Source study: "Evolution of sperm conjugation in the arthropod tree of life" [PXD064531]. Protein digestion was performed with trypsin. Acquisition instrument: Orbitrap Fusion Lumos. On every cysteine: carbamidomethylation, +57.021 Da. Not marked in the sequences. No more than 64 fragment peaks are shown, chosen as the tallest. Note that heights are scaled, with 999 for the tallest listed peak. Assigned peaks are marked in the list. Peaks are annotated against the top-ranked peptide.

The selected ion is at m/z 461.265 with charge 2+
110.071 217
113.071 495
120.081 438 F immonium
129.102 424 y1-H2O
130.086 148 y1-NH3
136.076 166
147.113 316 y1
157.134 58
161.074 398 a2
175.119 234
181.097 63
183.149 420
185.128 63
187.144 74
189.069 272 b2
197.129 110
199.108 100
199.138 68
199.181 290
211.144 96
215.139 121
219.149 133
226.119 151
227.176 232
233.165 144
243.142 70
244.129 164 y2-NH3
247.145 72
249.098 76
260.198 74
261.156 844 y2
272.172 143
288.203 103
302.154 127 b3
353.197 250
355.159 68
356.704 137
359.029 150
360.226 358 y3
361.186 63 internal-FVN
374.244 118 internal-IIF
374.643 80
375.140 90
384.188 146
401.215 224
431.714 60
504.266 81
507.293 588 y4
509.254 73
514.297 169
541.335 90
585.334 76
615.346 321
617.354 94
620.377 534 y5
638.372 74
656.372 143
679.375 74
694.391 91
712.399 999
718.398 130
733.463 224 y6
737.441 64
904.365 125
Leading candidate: GMIIFVNK
Estimated probability: 99%
Chemical formula: C43H72N10O10S | Monoisotopic mass: 920.5154 Da | Neutral mass: 920.515 Da | Order not fixed by the main ion series: G1-M2